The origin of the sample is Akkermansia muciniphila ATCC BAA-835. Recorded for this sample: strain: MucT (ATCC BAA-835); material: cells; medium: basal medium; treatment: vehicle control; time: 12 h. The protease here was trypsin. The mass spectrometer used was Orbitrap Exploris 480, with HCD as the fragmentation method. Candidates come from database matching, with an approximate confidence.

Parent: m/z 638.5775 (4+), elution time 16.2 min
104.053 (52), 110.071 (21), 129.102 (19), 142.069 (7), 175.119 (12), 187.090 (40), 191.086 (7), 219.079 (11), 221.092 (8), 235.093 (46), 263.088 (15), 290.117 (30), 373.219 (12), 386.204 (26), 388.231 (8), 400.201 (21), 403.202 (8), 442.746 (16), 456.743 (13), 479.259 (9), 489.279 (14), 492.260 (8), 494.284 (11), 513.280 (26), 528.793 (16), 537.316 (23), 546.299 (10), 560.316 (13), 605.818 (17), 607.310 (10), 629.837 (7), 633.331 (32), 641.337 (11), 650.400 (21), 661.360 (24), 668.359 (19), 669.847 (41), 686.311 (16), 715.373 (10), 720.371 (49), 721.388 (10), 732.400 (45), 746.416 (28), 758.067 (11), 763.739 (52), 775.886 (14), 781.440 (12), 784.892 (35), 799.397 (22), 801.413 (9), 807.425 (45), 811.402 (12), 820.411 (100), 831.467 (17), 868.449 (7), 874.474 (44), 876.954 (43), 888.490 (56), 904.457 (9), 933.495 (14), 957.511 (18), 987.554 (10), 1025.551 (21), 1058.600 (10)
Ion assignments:
y1 +R 175.12
y4 +AAA 388.23
y5 +T 489.28
y6 +A 560.32
y7 +T 661.36
y8 +A 732.40
y9 +V 831.47
y10 +G 888.49
y11 +H 1025.55
y11²⁺ 513.28
y13²⁺ +GQ 605.82
y14²⁺ +A 641.34
y15²⁺ +G 669.85
y16²⁺ +T 720.37
y17²⁺ +E 784.89
y18²⁺ +A 820.41
y19²⁺ +I 876.95
y20²⁺ +L 933.50
y21³⁺ +H 668.36
y24³⁺ +GKT 763.74
y25³⁺ +M 807.43
b2 +MM 263.09
b6 686.31
b7 +L 799.40
b7²⁺ 400.20
b8²⁺ +I 456.74
b9²⁺ +A 492.26
b11²⁺ +ET 607.31
y8-NH3 715.37
y17-H2O²⁺ 775.89
y18-H2O²⁺ 811.40
a2 235.09
imm M 104.05
imm H 110.07
Rank 1: MMGKTHLIAETGAGQHGVATATAAAR
Confidence: 99%
Modifications: none; Formula: C106H179N35O34S2; Calculated monoisotopic mass: 2550.2795 Da; Mass error: +0.5 ppm; Bonds covered: 20 of 25; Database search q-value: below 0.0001; Observed mass: 2550.281 Da; Stretches of unproven order: G3-T5, G14-Q15